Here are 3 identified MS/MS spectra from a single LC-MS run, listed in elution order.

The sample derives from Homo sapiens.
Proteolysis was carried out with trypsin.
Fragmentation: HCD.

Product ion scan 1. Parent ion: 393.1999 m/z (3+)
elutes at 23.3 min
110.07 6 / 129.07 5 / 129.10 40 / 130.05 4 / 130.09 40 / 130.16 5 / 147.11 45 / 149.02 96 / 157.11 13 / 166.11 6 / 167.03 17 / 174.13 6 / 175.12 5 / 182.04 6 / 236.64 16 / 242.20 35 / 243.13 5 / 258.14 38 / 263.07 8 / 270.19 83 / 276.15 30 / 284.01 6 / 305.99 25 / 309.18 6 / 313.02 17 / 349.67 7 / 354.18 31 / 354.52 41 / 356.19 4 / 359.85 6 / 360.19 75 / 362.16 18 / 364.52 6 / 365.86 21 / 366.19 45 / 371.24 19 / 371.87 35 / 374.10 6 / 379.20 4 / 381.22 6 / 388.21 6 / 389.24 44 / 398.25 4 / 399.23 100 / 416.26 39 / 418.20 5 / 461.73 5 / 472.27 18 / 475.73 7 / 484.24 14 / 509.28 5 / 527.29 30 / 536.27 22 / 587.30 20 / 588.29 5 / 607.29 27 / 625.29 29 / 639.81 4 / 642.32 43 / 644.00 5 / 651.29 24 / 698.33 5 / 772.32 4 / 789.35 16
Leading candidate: RIEQDM[+15.9949]LEK
Estimated confidence: secure, 99%
Other candidates: nothing close
Modifications: oxidation on M6 | Source protein: Nexilin (NEXN, Q0ZGT2) | Residues: 128-136 | Species: Homo sapiens | Residues the ladder does not order: R1-I2
Fragment assignments: 147.11 (y1) | 276.15 (y2) | 389.24 (y3) | 536.27 (y4) | 651.29 (y5) | 270.19 (b2) | 399.23 (b3) | 527.29 (b4) | 642.32 (b5) | 789.35 (b6) | 129.10 (y1-H2O) | 130.09 (y1-NH3) | 258.14 (y2-H2O) | 587.30 (y5-CH4SO) | 381.22 (b3-H2O) | 509.28 (b4-H2O) | 625.29 (b5-NH3) | 772.32 (b6-NH3) | 242.20 (a2) | 371.24 (a3) | 371.87 (precursor-CH4SO+++) | 243.13 (internal IE) | 263.07 (internal DM[+15.9949])

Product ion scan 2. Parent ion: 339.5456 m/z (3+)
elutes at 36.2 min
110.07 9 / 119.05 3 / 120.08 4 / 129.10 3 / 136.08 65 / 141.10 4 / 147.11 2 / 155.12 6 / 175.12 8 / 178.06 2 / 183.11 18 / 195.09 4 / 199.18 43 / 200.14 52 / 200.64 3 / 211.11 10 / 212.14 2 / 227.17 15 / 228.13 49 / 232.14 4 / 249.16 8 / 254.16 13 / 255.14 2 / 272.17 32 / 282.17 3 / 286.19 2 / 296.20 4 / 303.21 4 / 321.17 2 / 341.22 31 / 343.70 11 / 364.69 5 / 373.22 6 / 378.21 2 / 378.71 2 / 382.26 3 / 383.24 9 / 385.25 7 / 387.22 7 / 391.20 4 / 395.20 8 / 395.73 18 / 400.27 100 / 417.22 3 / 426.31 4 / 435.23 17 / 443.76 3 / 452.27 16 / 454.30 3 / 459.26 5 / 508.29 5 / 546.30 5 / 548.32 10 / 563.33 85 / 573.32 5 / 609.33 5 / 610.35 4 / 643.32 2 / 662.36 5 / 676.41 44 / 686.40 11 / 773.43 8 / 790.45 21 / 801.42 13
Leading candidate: LLNLYPRK
Estimated confidence: secure, 99%
Other candidates: nothing close
Modifications: none | Source protein: Dihydropyrimidinase-related protein 5 (DPYSL5, Q9BPU6) | Residues: 384-391 | Species: Homo sapiens | Residues the ladder does not order: none
Fragment assignments: 147.11 (y1) | 303.21 (y2) | 400.27 (y3) | 200.64 (y3++) | 563.33 (y4) | 282.17 (y4++) | 676.41 (y5) | 790.45 (y6) | 395.73 (y6++) | 452.27 (y7++) | 227.17 (b2) | 341.22 (b3) | 454.30 (b4) | 129.10 (y1-H2O) | 286.19 (y2-NH3) | 382.26 (y3-H2O) | 383.24 (y3-NH3) | 546.30 (y4-NH3) | 773.43 (y6-NH3) | 387.22 (y6-NH3++) | 443.76 (y7-NH3++) | 199.18 (a2) | 426.31 (a4) | 200.14 (internal LN-CO) | 228.13 (internal LN) | 254.16 (internal PR) | 391.20 (internal NLY) | 417.22 (internal YPR) | 136.08 (immonium Y)

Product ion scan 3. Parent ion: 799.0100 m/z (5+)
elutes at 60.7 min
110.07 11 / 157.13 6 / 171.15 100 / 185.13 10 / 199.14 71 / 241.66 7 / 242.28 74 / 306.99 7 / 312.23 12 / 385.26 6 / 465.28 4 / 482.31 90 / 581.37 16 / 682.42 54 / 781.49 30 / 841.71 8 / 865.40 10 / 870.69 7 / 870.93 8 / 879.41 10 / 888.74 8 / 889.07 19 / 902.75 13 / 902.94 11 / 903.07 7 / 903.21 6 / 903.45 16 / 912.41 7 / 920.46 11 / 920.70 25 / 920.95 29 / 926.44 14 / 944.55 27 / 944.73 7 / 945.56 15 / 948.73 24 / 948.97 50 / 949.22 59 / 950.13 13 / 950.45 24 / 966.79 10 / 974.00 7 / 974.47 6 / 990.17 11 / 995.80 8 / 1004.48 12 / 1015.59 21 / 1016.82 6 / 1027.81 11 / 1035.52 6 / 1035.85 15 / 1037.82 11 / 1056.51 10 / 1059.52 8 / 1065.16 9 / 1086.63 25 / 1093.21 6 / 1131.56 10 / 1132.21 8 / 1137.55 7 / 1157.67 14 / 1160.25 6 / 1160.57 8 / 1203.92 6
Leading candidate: VVLAETTTAHATLTGLHYYHQDWSHAAAYVTVPPLR with an M+1 precursor
Estimated confidence: probable, 90%
Other candidates: nothing close
Modifications: none | Source protein: Dihydropyrimidinase-related protein 5 (DPYSL5, Q9BPU6) | Residues: 266-301 | Species: Homo sapiens | Residues the ladder does not order: A4-E5, T6-A9, H10-H17, Y18-H25, P34-R36
Fragment assignments: 385.26 (y3) | 482.31 (y4) | 241.66 (y4++) | 581.37 (y5) | 682.42 (y6) | 781.49 (y7) | 944.55 (y8) | 1015.59 (y9) | 1086.63 (y10) | 1157.67 (y11) | 1137.55 (y19++) | 1035.52 (y27+++) | 1160.25 (y31+++) | 199.14 (b2) | 312.23 (b3) | 465.28 (y4-NH3) | 171.15 (a2) | 157.13 (internal LA-CO) | 185.13 (internal LA) | 110.07 (immonium H) | 1035.85 (y27+++ 13C)